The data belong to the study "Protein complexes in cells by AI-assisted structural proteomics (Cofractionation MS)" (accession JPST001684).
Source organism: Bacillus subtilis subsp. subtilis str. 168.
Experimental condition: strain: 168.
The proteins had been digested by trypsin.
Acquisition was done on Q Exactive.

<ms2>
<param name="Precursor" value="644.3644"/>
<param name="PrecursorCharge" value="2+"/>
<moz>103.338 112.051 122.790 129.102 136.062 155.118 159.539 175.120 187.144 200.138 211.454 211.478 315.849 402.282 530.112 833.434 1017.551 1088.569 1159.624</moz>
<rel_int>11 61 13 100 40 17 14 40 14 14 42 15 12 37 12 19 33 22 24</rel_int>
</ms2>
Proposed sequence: KAAALANMDVKR
Certainty: very strong
Other possibilities: none
Mods: none
Formula: C54H98N18O16S
Monoisotopic mass: 1286.7129 Da
Matched intensity: 35%
Backbone bonds with an ion: 6 of 11
Species: Bacillus subtilis
Peaks accounted for: 175.120 y1, 200.138 b2, 402.282 y3, 833.434 y7, 1017.551 y9, 1088.569 y10, 1159.624 y11